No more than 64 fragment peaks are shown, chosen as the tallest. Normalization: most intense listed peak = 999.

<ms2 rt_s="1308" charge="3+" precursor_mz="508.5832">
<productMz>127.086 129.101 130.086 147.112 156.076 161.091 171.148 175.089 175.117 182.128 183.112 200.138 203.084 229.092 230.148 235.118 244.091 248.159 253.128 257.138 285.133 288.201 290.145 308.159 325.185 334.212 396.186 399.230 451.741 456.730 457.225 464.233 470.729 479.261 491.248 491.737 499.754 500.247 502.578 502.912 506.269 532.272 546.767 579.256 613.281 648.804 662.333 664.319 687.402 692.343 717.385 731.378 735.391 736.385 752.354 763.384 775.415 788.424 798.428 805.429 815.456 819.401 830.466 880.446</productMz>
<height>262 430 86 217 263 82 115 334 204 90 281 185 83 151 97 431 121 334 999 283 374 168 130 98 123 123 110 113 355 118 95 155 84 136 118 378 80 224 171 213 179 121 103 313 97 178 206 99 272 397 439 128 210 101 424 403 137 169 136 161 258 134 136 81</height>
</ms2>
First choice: QVADETKGYLEDR (prob. 99%)
Modified residues: none | Theoretical neutral mass: 1522.7264 Da | Error: +0.9 ppm | Matched intensity: 16% | Backbone bonds with an ion: 8 of 12 | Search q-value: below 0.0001 | From protein: glutamine synthetase (gln-5, Q9XVU2) | Residues: 334-346 | Observed mass: 1522.728 Da
Peak identities: 175.117 y(1), 290.145 y(2), 532.272 y(4), 752.354 y(6), 880.446 y(7), 491.248 y(8)^2, 613.281 y(10)^2, 648.804 y(11)^2, 546.767 y(9)-H2O^2, 396.186 b(4)-H2O, 200.138 a(2), 502.578 p-H2O^3, 502.912 p-NH3^3

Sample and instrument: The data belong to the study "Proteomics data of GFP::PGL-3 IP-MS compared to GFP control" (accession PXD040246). The sample derives from Caenorhabditis elegans. The digest was prepared with trypsin. Note that the data were acquired on Orbitrap Exploris 480 with HCD fragmentation.